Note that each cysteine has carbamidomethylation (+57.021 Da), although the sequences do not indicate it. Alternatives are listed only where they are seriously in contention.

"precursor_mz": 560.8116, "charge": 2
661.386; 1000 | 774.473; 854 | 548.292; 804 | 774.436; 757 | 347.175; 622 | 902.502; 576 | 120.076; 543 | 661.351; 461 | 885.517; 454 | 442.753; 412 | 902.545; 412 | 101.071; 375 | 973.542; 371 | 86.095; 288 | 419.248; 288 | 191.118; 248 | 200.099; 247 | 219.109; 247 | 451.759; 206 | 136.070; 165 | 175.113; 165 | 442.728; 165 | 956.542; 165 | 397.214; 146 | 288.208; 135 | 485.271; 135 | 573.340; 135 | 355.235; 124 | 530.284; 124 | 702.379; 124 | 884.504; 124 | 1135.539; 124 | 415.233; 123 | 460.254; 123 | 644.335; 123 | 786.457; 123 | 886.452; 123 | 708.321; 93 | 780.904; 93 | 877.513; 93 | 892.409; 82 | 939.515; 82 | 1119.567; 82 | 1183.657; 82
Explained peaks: y2 +LR at 288.208 | y3 +M at 419.248 | y4 +E at 548.292 | y7 +QLL at 902.502 | y7²⁺ at 451.759 | y8 +A at 973.542 | b2 +FA at 219.109 | b3 +Q at 347.175 | b4 +L at 460.254 | b5 +L at 573.340 | b6 +E at 702.379 | y4-H2O at 530.284 | y5-NH3 at 644.335 | y7-H2O at 884.504 | y7-H2O²⁺ at 442.753 | y8-NH3 at 956.542 | a2 at 191.118 | int QLL at 355.235 | imm L/I at 86.095 | imm Q at 101.071
Putative peptide: FAQLLEMLR
ID confidence: 0.99
Runners-up: none close
Formula: C51H85N13O13S
Intensity explained: 46%
Cleavages seen: 7 of 8
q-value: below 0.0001
Protein match: N-sulphoglucosamine sulphohydrolase (SGSH, P51688)
Species: Homo sapiens

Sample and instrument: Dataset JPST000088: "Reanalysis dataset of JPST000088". Sample species: Homo sapiens. The proteins were cleaved with trypsin. Instrument: TripleTOF 5600.